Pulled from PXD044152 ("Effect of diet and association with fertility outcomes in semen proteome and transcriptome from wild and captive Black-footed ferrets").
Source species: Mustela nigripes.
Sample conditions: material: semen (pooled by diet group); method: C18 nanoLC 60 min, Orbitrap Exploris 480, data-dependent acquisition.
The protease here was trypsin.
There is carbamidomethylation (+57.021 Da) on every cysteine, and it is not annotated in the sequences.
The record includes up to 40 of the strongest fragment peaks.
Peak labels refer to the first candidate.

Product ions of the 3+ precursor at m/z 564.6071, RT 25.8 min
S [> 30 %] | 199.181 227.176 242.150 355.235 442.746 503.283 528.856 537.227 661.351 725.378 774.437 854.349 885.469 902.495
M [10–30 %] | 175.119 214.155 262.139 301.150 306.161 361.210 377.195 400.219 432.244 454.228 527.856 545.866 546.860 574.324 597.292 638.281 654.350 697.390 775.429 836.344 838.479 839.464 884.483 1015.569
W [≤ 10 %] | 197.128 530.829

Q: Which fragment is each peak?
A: {"b7": 725.378, "y7": 854.349, "y4": 537.227, "b6": 654.350, "y3": 377.195, "b8": 838.479, "y1": 175.119, "y5": 638.281, "y7-H2O": 836.344, "internal-PGLEEA": 597.292, "a7": 697.390, "y2": 306.161}

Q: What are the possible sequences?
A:
- KPGLEEAIESTCAMR	99%
Likely co-fragmented peptide: LLQLSAAAVDK (2+, m/z 564.83): b2 227.176, y2 262.139, b3 355.235, y3 361.210, y4 432.244, y5 503.283, y7 661.351, y8 774.437, y9 902.495